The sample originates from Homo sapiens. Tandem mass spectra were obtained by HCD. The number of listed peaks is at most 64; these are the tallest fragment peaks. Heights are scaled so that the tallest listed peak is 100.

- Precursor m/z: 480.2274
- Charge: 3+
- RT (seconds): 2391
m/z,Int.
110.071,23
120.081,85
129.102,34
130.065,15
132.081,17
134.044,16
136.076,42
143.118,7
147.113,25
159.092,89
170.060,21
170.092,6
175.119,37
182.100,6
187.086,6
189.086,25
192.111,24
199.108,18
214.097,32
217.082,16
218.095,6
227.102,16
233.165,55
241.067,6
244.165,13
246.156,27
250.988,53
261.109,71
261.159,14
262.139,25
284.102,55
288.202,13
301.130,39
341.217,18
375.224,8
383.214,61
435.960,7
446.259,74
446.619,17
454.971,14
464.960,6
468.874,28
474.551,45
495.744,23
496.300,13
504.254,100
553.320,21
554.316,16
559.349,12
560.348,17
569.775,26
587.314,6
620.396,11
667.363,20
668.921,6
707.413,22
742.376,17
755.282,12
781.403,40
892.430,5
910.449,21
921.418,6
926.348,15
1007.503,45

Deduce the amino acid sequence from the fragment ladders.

Precursor m/z 480.2274 at 3+ works out to 1437.660 Da neutral mass.

Series: y; read from: C-terminus; start: water plus a proton (19.018):
y1 175.119: +156.101 = R
y2 246.156: +71.037 = A
y3 383.214: +137.058 = H
y4 496.300: +113.086 = L/I
y5 553.320: +57.020 = G
y6 667.363: +114.043 = N
y7 781.403: +114.040 = N
y8 910.449: +129.046 = E
y9 1007.503: +97.054 = P
What remains between the final y ion and the whole peptide (MH+)? 431.16 = an open gap

Partial sequence: {431.16}PENNGLHAR. Read L as L or I.

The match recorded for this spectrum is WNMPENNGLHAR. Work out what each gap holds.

The gap of 431.16 is WNM, calculated 431.163.
Whole peptide: calculated 1437.657 Da, measured 1437.660.

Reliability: confident, 99%
Assigned peaks:
110.071	Imm-H
159.092	Imm-W
175.119	y1
192.111	y3++
199.108	int PE-CO
227.102	int PE
246.156	y2
284.102	b2-NH3
301.130	b2
383.214	y3
474.551	prec-NH3+++
495.744	y9-NH3++
496.300	y4
504.254	y9++
553.320	y5
569.775	y10++
667.363	y6
755.282	b6-NH3
781.403	y7
892.430	y8-H2O
910.449	y8
926.348	b8-NH3
1007.503	y9